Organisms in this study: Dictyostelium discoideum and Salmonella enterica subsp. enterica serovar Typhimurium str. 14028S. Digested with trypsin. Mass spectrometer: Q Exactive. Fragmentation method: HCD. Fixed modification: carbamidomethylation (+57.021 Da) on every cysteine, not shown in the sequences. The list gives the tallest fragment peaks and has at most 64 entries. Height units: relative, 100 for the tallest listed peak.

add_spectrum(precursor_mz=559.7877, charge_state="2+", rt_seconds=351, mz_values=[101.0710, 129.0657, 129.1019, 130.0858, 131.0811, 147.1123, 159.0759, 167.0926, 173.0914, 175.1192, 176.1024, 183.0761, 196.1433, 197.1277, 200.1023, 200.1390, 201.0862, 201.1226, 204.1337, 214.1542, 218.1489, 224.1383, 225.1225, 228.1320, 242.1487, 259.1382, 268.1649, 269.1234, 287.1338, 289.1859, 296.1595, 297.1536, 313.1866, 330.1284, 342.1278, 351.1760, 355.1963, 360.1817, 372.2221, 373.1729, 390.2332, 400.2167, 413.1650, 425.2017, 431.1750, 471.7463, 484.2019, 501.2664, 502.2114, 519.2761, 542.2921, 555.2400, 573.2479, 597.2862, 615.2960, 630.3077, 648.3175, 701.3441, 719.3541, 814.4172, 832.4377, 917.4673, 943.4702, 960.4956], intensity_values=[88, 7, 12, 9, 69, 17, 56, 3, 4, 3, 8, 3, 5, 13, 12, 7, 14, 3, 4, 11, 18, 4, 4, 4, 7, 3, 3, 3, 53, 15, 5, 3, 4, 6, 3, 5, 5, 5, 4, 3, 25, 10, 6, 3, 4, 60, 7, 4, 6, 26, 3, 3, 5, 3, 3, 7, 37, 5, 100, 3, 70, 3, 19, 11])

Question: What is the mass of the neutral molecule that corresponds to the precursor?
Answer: First m/z − 1.00728, then × 2: 1117.561 Da.

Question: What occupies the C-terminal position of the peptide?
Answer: K, that is, lysine.

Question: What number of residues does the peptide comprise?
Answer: 11 residues.

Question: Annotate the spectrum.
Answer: immonium Q = 101.0710, y1-H2O = 129.1019, y1-NH3 = 130.0858, a2 = 131.0811, y1 = 147.1123, b2 = 159.0759, int TA = 173.0914, int AE-H2O = 183.0761, int AQ = 200.1023, y2-H2O = 200.1390, int AE = 201.0862, y2-NH3 = 201.1226, int QL-CO = 214.1542, y2 = 218.1489, int QL = 242.1487, a3 = 259.1382, b3-H2O = 269.1234, b3 = 287.1338, y3 = 289.1859, int AQL = 313.1866, int AEE = 330.1284, y7-H2O²⁺ = 351.1760, y7²⁺ = 360.1817, y4-H2O = 372.2221, int ETAA = 373.1729, y4 = 390.2332, b4 = 400.2167, int AEET = 431.1750, y9-H2O²⁺ = 471.7463, y5-H2O = 501.2664, y5 = 519.2761, y6-H2O = 630.3077, y6 = 648.3175, y7-H2O = 701.3441, y7 = 719.3541, y8 = 832.4377, y9-NH3 = 943.4702, y9 = 960.4956

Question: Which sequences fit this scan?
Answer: SAQLAEETAAK (prob. 99%)

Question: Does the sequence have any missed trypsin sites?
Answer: No site was missed.